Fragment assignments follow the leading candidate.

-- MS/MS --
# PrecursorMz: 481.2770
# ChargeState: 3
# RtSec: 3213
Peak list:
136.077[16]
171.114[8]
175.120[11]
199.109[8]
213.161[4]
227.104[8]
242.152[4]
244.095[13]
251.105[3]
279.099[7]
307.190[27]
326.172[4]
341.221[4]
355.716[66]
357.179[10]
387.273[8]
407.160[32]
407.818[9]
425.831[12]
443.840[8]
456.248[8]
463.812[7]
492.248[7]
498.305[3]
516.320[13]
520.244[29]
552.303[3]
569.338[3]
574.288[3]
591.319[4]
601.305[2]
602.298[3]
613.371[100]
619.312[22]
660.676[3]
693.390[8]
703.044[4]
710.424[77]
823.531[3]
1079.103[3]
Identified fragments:
- y1, 175.120
- y3, 387.273
- y4, 516.320
- y5, 613.371
- y5++, 307.190
- y6, 710.424
- y6++, 355.716
- b2, 279.099
- b3, 407.160
- b4, 520.244
- b5, 619.312
- y4-H2O, 498.305
- b5-H2O, 601.305
- a2, 251.105
- a4, 492.248
- a5, 591.319
- internal PE-CO, 199.109
- internal LV, 213.161
- internal PE, 227.104
- internal QL, 242.152
- internal DQ, 244.095
- internal PEV, 326.172
- internal QLV, 341.221
- internal DQL, 357.179
- internal DQLV, 456.248
- imm Y, 136.077
Leading candidate: YDQLVIPPEVLR (99%)
Elemental formula: C67H108N16O19 | Precursor error: +8.0 ppm | Bonds covered: 9 of 11 | Precursor neutral mass: 1440.809 Da | Residues the ladder does not order: Y1-D2, V10-L11

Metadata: Organism: Homo sapiens. Enzyme: trypsin. Ions fragmented via HCD.